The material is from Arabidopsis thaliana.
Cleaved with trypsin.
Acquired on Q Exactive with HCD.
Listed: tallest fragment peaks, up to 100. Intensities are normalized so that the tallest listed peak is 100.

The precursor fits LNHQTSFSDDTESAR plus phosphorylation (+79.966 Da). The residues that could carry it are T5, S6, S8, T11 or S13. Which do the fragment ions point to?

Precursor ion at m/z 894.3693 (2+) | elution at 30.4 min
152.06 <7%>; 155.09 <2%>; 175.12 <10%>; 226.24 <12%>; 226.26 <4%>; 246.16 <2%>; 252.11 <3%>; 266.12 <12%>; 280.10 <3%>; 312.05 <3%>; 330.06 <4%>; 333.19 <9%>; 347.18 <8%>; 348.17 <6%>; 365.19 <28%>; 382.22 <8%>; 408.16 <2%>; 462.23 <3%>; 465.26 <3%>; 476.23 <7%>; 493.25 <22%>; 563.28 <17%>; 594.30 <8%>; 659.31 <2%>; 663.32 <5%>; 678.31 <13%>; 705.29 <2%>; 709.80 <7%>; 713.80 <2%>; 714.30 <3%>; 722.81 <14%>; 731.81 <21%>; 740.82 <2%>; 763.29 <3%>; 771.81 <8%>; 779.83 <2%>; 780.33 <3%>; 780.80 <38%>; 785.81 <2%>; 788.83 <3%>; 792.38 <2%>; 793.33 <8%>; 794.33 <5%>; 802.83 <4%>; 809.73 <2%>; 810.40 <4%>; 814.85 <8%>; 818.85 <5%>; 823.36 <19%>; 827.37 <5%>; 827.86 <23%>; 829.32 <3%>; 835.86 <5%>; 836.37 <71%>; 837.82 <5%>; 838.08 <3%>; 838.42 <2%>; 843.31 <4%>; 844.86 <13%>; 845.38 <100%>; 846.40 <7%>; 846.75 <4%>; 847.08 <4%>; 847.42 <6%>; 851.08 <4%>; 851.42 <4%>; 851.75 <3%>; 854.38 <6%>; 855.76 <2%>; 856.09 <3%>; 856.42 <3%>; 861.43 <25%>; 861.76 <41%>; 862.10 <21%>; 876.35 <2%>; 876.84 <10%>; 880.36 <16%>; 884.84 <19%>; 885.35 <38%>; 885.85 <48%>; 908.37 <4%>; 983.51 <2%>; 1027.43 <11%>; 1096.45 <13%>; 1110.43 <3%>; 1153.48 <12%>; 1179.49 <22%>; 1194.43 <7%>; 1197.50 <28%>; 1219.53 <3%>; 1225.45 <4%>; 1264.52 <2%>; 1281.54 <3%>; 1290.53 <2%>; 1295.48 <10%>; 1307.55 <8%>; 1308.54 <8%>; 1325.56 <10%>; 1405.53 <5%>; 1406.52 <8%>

The modification is placed on S6, which gives LNHQTS[+79.9663]FSDDTESAR. It is S6, and not T5, that fits b5 at 594.30 and y10 at 1194.43. y8 at 880.36, b7 at 908.37 and y9 at 1027.43: consistent with S6, not with S8. A modification at S6 accounts for y5 at 563.28, y6 at 678.31 and y8 at 880.36, whereas one at T11 does not.

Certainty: near certain, 99%
Interpreted peaks: 175.12 (y1), 246.16 (y2), 252.11 (int. NH), 266.12 (int. HQ), 333.19 (y3), 347.18 (b3-18), 348.17 (b3-17), 365.19 (b3), 462.23 (y4), 465.26 (a4), 476.23 (b4-17), 493.25 (b4), 563.28 (y5), 594.30 (b5), 663.32 (b6-98), 678.31 (y6), 722.81 (b13-98^2), 731.81 (y13-98^2), 780.80 (y13^2), 788.83 (y14-98^2), 793.33 (y7), 829.32 (y14-17^2), 837.82 (y14^2), 845.38 (p-98^2), 880.36 (y8), 885.35 (p-18^2), 885.85 (p-17^2), 908.37 (b7), 1027.43 (y9), 1096.45 (y10-98), 1110.43 (b9), 1194.43 (y10), 1197.50 (y11-98), 1225.45 (b10), 1295.48 (y11), 1325.56 (y12-98), 1405.53 (y12-18), 1406.52 (y12-17)